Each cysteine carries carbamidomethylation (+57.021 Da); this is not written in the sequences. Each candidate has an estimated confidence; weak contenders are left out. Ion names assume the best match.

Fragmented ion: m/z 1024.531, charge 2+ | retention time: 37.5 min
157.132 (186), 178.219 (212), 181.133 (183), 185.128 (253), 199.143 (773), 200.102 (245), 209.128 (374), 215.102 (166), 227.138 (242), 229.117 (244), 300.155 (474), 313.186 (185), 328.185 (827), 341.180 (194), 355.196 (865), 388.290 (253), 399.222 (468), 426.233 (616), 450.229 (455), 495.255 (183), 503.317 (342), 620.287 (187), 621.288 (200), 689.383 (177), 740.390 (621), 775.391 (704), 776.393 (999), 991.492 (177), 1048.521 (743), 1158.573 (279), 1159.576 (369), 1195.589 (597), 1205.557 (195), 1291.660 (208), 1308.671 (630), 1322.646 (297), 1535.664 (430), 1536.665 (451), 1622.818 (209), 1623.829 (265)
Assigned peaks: 388.290 -> y3; 503.317 -> y4; 689.383 -> y6; 991.492 -> y9; 1048.521 -> y10; 1195.589 -> y11; 1308.671 -> y12; 1622.818 -> y15; 227.138 -> b2; 355.196 -> b3; 426.233 -> b4; 740.390 -> b7; 209.128 -> b2-H2O; 495.255 -> b5-H2O; 199.143 -> a2; 200.102 -> internal-QA; 229.117 -> internal-DL; 313.186 -> internal-IQA; 1623.829 -> y15 M+1
Putative peptide: (ac)-AIQASNILFGNSTADDLKK
Conf.: leaning, 80%

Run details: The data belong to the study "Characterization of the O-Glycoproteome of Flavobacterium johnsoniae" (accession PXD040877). The specimen is from Flavobacterium johnsoniae UW101. The study characterises the O-glycoproteome of the gliding Bacteroidota bacterium Flavobacterium johnsoniae, identifying glycosylation sites and the major glycan structure. Cells were fractionated into membrane (cell envelope), soluble and culture fluid fractions. Each fraction was separated by SDS-PAGE into 12 bands and analysed. Recorded for this sample: strain: UW101; material: soluble fraction; extract: SDS-PAGE gel bands, trypsin digest. Proteins were subjected to digestion with trypsin. Tandem mass spectra were obtained on Orbitrap Fusion Lumos.